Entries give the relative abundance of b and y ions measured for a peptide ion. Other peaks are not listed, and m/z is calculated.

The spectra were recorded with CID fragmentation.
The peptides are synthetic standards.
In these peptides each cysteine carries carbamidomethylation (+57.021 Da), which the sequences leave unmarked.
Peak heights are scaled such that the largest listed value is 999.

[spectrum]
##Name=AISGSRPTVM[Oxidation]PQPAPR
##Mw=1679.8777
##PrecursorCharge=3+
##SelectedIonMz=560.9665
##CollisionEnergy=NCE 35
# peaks
(185.128,40) = b2
(333.190,60) = y6++
(406.708,20) = y7++
(440.262,70) = y4
(508.763,70) = b10++
(555.292,10) = y10++
(621.319,40) = b12++
(633.343,10) = y11++
(665.373,70) = y6
(676.859,30) = y12++
(705.370,80) = y13++
(748.886,999) = y14++
(1016.519,20) = b10

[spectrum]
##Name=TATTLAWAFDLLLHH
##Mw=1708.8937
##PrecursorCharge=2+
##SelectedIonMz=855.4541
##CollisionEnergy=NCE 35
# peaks
(293.136,50) = y2
(375.187,37) = b4
(406.220,162) = y3
(483.264,25) = y8++
(488.271,75) = b5
(519.304,262) = y4
(559.309,100) = b6
(576.303,62) = y9++
(611.822,137) = y10++
(632.388,312) = y5
(668.364,175) = y11++
(718.888,175) = y12++
(745.388,137) = b7
(747.415,387) = y6
(769.412,475) = y13++
(777.919,137) = b14++
(804.930,100) = y14++
(816.425,187) = b8
(894.483,737) = y7
(963.493,50) = b9
(965.520,974) = y8
(1078.520,137) = b10
(1151.600,999) = y9
(1191.604,100) = b11
(1222.637,861) = y10
(1304.688,50) = b12
(1335.721,75) = y11
(1417.773,25) = b13
(1436.769,25) = y12
(1537.816,50) = y13
(1554.832,250) = b14

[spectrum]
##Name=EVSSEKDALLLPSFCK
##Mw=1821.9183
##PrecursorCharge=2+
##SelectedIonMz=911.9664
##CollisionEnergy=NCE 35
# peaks
(307.143,30) = y2
(454.212,30) = y3
(532.225,10) = b5
(541.244,80) = y4
(638.297,999) = y5
(646.358,30) = y11++
(660.320,40) = b6
(710.879,10) = y12++
(751.381,420) = y6
(754.395,40) = y13++
(758.898,20) = b14++
(775.347,70) = b7
(797.911,180) = y14++
(838.914,30) = b15++
(846.384,80) = b8
(847.445,150) = y15++
(864.465,200) = y7
(959.468,90) = b9
(977.549,110) = y8
(1048.586,140) = y9
(1072.552,190) = b10
(1163.613,200) = y10
(1185.636,460) = b11
(1282.689,20) = b12
(1291.708,130) = y11
(1369.721,20) = b13
(1420.750,30) = y12
(1516.789,40) = b14
(1594.815,30) = y14
(1676.820,20) = b15

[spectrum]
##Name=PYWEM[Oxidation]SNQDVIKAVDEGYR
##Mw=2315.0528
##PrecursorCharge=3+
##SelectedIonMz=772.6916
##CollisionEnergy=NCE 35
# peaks
(261.123,100) = b2
(338.182,10) = y2
(395.204,90) = y3
(447.203,110) = b3
(469.241,80) = y8++
(524.246,410) = y4
(525.783,150) = y9++
(575.317,100) = y10++
(576.245,140) = b4
(632.830,30) = y11++
(639.273,150) = y5
(696.859,30) = y12++
(723.281,80) = b5
(738.342,200) = y6
(753.881,110) = y13++
(754.348,300) = b12++
(789.867,40) = b13++
(797.397,170) = y14++
(809.379,310) = y7
(810.313,170) = b6
(839.401,120) = b14++
(870.915,170) = y15++
(896.914,340) = b15++
(924.356,30) = b7
(935.436,330) = y16++
(937.474,200) = y8
(961.435,20) = b16++
(1028.476,999) = y17++
(1050.558,80) = y9
(1052.414,30) = b8
(1071.478,20) = b18++
(1110.007,40) = y18++
(1149.626,30) = y10
(1167.441,60) = b9
(1264.653,10) = y11
(1266.510,60) = b10
(1379.594,90) = b11

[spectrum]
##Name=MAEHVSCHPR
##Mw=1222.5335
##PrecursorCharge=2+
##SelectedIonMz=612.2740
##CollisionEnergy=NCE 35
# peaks
(175.119,20) = y1
(203.085,10) = b2
(272.172,200) = y2
(332.127,20) = b3
(378.185,20) = y6++
(409.231,150) = y3
(446.714,659) = y7++
(469.186,230) = b4
(511.235,210) = y8++
(546.754,160) = y9++
(568.255,500) = b5
(569.261,320) = y4
(655.287,70) = b6
(656.293,999) = y5
(755.362,470) = y6
(815.317,50) = b7
(892.421,160) = y7
(952.376,230) = b8
(1021.463,30) = y8
(1049.429,10) = b9
(1092.500,20) = y9

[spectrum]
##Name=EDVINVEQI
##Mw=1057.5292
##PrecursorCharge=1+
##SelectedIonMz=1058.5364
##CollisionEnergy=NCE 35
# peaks
(344.145,40) = b3
(389.203,40) = y3
(457.229,40) = b4
(488.271,40) = y4
(571.272,110) = b5
(602.314,290) = y5
(670.341,769) = b6
(715.398,140) = y6
(799.383,509) = b7
(814.467,160) = y7
(927.442,999) = b8
(929.494,20) = y8

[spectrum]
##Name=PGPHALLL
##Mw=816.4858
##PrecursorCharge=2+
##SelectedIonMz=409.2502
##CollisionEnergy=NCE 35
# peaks
(132.102,120) = y1
(245.186,290) = y2
(287.161,200) = b6++
(343.703,999) = b7++
(358.270,40) = y3
(360.724,30) = y7++
(389.193,210) = b4
(429.307,50) = y4
(460.230,150) = b5
(573.314,490) = b6
(663.419,20) = y6
(686.398,559) = b7
(720.440,10) = y7

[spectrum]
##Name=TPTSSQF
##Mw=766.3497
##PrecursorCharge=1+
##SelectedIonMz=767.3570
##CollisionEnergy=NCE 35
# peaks
(294.145,111) = y2
(300.155,86) = b3
(381.177,49) = y3
(387.187,234) = b4
(468.209,62) = y4
(474.219,222) = b5
(569.257,123) = y5
(602.278,999) = b6
(666.309,210) = y6

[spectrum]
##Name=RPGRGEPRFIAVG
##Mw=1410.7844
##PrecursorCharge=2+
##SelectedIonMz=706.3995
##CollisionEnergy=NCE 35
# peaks
(254.161,60) = b2
(311.183,40) = b3
(331.703,20) = y6++
(359.229,10) = y4
(453.754,40) = b8++
(467.284,70) = b4
(473.261,10) = y9++
(506.297,50) = y5
(524.305,160) = b5
(527.289,20) = b9++
(551.312,20) = y10++
(579.823,30) = y11++
(583.831,30) = b10++
(619.349,70) = b11++
(628.349,470) = y12++
(653.348,330) = b6
(662.398,70) = y6
(668.883,290) = b12++
(759.451,999) = y7
(888.494,40) = y8
(945.515,140) = y9
(1101.616,30) = y10
(1158.638,90) = y11
(1255.691,60) = y12

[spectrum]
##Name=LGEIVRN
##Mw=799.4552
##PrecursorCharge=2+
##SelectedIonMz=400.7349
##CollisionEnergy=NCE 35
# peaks
(133.061,150) = y1
(171.113,390) = b2
(289.162,480) = y2
(300.155,619) = b3
(315.682,110) = y5++
(334.708,240) = b6++
(344.193,360) = y6++
(388.230,999) = y3
(413.239,350) = b4
(501.314,639) = y4
(512.308,170) = b5
(630.357,519) = y5
(668.409,440) = b6
(687.378,490) = y6

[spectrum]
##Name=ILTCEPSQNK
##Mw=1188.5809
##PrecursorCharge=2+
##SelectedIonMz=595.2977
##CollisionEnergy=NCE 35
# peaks
(227.175,179) = b2
(261.156,51) = y2
(328.223,102) = b3
(431.690,26) = y7++
(476.246,26) = y4
(482.214,948) = y8++
(488.254,51) = b4
(538.756,128) = y9++
(573.299,640) = y5
(617.296,179) = b5
(702.342,230) = y6
(862.372,307) = y7
(929.440,77) = b8
(963.420,999) = y8
(1043.483,26) = b9

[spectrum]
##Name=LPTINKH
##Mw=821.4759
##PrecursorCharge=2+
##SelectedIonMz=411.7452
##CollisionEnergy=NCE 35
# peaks
(156.077,999) = y1
(211.144,190) = b2
(256.153,10) = y4++
(284.172,70) = y2
(306.677,240) = y5++
(312.192,100) = b3
(334.211,150) = b6++
(355.203,989) = y6++
(398.215,170) = y3
(425.276,60) = b4
(511.299,100) = y4
(539.319,390) = b5
(612.346,350) = y5
(667.414,839) = b6
(709.399,110) = y6

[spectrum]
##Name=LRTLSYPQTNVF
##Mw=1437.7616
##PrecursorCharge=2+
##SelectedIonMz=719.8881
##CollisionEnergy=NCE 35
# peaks
(265.155,10) = y2
(480.245,20) = y4
(484.324,50) = b4
(530.793,10) = b9++
(571.356,120) = b5
(587.814,110) = b10++
(608.304,20) = y5
(637.349,999) = b11++
(663.346,30) = y11++
(705.357,270) = y6
(734.420,330) = b6
(831.472,10) = b7
(868.420,70) = y7
(955.452,20) = y8
(959.531,50) = b8
(1060.579,40) = b9
(1169.584,20) = y10
(1174.621,40) = b10

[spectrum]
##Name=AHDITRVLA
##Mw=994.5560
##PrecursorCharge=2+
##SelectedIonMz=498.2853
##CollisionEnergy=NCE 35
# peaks
(203.139,80) = y2
(209.103,330) = b2
(219.111,20) = b4++
(269.635,20) = b5++
(302.207,10) = y3
(324.130,130) = b3
(336.724,20) = y6++
(347.685,100) = b6++
(394.237,30) = y7++
(397.219,300) = b7++
(437.214,120) = b4
(453.761,999) = b8++
(458.309,70) = y4
(462.767,889) = y8++
(538.262,20) = b5
(559.356,160) = y5
(672.440,260) = y6
(694.363,380) = b6
(787.467,739) = y7
(793.432,100) = b7
(906.516,10) = b8